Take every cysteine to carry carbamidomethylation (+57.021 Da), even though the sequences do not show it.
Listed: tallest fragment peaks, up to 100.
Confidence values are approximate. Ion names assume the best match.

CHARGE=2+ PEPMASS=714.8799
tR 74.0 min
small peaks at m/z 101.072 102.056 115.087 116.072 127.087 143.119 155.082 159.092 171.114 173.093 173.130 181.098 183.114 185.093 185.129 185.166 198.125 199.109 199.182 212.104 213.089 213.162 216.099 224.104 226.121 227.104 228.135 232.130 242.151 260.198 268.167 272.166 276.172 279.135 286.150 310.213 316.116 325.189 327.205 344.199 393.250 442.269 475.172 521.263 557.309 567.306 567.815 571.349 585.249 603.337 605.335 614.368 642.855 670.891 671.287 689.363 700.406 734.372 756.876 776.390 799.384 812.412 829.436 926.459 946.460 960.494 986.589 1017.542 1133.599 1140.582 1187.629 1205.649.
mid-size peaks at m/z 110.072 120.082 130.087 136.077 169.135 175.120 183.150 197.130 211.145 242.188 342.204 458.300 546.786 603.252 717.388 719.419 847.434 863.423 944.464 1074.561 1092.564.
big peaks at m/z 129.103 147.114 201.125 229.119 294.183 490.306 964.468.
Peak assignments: 175.120 -> y1, 689.363 -> y6, 776.390 -> y7, 847.434 -> y8, 1017.542 -> y10, 1074.561 -> y11, 1187.629 -> y12, 642.855 -> y13++, 926.459 -> b11, 224.104 -> b3-H2O, 102.056 -> imm(E)
What it could be: {"GSPLGGLASGETNIR": 0.90}
Modified residues: none; Explained intensity: 9%; Source protein: Uncharacterized protein (CAALFM_C111200WA, A0A1D8PF42); Order not fixed by the main ion series: G1-S2, G6-L7, G10-E11, T12-I14

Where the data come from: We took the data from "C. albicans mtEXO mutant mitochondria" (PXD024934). Biological source: Candida albicans. Recorded for this sample: material: isolated mitochondria; extract: FASP trypsin digest. Peptides were produced with trypsin as the protease. Which instrument and fragmentation? LTQ Orbitrap Elite and HCD.